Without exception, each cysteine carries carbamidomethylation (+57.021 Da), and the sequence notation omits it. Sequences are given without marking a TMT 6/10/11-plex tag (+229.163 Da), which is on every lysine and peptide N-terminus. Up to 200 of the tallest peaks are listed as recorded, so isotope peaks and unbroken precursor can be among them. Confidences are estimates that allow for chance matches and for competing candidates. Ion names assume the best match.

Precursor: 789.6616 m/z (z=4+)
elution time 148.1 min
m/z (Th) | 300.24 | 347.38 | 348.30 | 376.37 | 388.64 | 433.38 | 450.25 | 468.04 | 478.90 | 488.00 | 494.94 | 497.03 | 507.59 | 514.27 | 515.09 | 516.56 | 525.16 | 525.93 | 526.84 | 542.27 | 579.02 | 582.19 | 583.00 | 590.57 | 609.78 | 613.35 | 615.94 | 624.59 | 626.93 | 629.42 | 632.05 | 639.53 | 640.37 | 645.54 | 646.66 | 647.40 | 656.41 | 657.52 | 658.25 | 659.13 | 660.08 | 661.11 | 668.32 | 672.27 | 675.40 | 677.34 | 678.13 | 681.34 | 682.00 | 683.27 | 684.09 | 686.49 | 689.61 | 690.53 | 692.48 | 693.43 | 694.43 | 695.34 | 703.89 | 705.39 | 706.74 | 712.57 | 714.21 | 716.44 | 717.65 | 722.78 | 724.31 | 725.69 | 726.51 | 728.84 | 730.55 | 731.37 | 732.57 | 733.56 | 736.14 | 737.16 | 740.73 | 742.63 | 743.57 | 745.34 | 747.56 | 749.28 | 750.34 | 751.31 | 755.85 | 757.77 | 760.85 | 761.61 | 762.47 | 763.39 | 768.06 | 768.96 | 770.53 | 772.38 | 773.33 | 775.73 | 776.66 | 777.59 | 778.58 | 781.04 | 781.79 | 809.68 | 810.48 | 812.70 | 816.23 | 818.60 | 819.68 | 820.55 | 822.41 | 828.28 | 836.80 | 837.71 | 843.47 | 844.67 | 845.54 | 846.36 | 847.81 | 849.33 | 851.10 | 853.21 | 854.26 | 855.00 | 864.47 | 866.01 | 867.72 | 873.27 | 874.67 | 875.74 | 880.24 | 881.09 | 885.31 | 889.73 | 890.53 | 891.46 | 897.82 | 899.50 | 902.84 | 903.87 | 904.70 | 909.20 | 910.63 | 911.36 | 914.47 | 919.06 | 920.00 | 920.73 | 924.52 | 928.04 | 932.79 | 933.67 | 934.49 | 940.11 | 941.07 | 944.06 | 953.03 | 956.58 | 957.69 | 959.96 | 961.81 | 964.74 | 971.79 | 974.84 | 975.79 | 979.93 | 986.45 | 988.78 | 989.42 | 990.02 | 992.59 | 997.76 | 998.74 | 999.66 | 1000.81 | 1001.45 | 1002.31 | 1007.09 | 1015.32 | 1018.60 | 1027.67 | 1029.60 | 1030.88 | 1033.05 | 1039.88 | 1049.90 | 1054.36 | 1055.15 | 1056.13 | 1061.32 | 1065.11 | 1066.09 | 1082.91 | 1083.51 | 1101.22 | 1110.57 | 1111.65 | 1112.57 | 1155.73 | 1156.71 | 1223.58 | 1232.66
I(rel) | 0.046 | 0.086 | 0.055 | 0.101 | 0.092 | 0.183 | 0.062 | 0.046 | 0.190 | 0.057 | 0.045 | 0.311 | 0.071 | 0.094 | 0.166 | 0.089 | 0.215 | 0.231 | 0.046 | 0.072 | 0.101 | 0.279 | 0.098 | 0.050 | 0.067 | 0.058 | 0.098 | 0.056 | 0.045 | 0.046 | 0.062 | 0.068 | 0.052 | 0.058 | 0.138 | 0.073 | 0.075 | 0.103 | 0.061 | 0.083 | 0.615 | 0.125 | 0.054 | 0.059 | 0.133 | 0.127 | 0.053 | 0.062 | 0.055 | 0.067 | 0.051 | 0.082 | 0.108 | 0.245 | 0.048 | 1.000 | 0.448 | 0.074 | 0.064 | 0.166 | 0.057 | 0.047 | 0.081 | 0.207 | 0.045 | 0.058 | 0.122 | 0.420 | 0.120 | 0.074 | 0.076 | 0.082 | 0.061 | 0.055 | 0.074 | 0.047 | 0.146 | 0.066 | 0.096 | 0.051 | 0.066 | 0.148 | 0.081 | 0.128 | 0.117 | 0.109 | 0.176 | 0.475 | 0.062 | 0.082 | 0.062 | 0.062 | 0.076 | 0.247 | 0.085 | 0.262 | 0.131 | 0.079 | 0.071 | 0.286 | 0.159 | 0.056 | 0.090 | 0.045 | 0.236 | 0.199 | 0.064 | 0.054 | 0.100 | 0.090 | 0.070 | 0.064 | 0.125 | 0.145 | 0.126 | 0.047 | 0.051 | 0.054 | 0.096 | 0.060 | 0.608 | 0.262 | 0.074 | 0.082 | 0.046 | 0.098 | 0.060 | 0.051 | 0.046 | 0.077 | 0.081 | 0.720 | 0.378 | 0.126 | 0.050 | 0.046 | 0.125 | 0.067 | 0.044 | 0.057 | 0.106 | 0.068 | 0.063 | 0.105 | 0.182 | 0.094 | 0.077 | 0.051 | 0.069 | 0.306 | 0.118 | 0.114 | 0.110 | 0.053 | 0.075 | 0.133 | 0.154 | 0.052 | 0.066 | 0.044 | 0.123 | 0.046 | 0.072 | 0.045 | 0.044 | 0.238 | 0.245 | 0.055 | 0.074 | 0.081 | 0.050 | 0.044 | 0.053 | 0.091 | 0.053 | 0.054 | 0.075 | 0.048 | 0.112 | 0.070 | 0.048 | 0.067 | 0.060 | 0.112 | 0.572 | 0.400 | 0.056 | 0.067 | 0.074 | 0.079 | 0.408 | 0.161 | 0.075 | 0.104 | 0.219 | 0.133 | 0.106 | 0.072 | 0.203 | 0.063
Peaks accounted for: 376.37: y1, 433.38: y2, 693.43: y4, 497.03: y7(2+), 843.47: b6, 956.58: b7, 1027.67: b8, 1155.73: b9, 660.08: b10(2+), 889.73: b15(2+), 997.76: b17(2+), 1054.36: b18(2+), 1082.91: b19(2+), 725.69: y12(2+) or b11(2+), 818.60: y14(2+) or b13(2+), 854.26: y15(2+) or b14(2+), 694.43: y4 isotope, 1156.71: b9 isotope
Sequences that fit:
- VTNGELLAQYMADAASELGPTTPYGK, probability 0.99
PTMs: only the fixed ones | Molecular formula: C134[13C]8H225N31[15N]2O45S | Intensity explained: 26% | Cleavages seen: 12 of 25 | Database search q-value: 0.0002 | Source protein: Endophilin-B2 (SH3GLB2, Q9NR46) | Species: Homo sapiens | Measured neutral mass: 3154.617 Da

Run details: The biological material was derived from Homo sapiens. The protease here was trypsin. Setup: Orbitrap Fusion Lumos, CID. Low-resolution MS/MS; allow 0.5 m/z on fragment masses.